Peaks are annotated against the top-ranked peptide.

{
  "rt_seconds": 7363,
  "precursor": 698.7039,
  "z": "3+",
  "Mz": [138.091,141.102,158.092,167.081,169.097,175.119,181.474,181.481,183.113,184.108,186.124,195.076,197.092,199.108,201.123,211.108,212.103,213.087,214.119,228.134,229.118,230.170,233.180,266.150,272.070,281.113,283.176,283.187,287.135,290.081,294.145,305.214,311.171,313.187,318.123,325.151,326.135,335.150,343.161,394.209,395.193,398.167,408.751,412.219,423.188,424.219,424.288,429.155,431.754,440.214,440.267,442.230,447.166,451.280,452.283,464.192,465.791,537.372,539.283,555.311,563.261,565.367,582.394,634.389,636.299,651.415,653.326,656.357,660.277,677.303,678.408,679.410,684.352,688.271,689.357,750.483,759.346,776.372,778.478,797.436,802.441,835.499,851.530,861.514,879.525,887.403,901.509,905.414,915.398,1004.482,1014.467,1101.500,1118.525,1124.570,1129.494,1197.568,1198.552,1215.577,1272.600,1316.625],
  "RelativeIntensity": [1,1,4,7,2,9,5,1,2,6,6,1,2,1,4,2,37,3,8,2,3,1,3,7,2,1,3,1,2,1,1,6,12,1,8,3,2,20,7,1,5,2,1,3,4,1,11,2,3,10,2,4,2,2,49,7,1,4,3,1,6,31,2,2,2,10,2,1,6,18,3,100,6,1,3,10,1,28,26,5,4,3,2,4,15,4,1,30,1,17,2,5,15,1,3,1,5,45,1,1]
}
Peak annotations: y1 +R at 175.119, y2 +C(cam) at 335.150, y3 +E at 464.192, y4 +V at 563.261, y5 +N at 677.303, y6 +V at 776.372, y7 +E at 905.414, y8 +V at 1004.482, y9 +N at 1118.525, y10 +P at 1215.577, y11 +T at 1316.625, b1 +(tmtpro)-F at 452.283, b2 +L at 565.367, b3 +N at 679.410, b4 +V at 778.478, b5 +T at 879.525, y1-NH3 at 158.092, y2-NH3 at 318.123, y3-NH3 at 447.166, y5-NH3 at 660.277, y6-NH3 at 759.346, y7-H2O at 887.403, y9-NH3 at 1101.500, y10-H2O at 1197.568, y10-NH3 at 1198.552, b5-H2O at 861.514, a1 at 424.288, a2 at 537.372, a3 at 651.415, a4 at 750.483, a5 at 851.530, int(VT-H2O) at 183.113, int(PN-CO) at 184.108, int(NV-CO) at 186.124, int(TP) at 199.108, int(VT) at 201.123, int(VE-H2O) at 211.108, int(PN) at 212.103, int(NV) at 214.119, int(LN) at 228.134, int(VE) at 229.118, int(EC(cam)-H2O) at 272.070, int(EC(cam)) at 290.081, int(PNV) at 311.171, int(VNV) at 313.187, int(NVE-H2O) at 325.151, int(NVE) at 343.161, int(NVTP) at 412.219, int(PNVE) at 440.214, int(NVEV) at 442.230, int(PNVEV) at 539.283, int(PNVEVN) at 653.326, tag ion at 305.214
Rank 1: (tmtpro)-FLNVTPNVEVNVEC(cam)R
Probability correct: 99%
Mods: a TMTpro tag on the N-terminus and carbamidomethylation on C14 | Formula: C85[13C]7H149N23[15N]2O28S | Theoretical neutral mass: 2093.0900 Da | Share of listed intensity explained: 85% | Backbone bonds with an ion: 14 of 14 | Precursor neutral mass: 2093.090 Da | Order not fixed by the main ion series: none

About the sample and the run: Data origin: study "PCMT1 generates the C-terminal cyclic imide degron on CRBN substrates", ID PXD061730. Species listed for the study: Homo sapiens and Mus musculus. Protein digestion was performed with trypsin. Spectra were recorded on Orbitrap Eclipse using HCD fragmentation.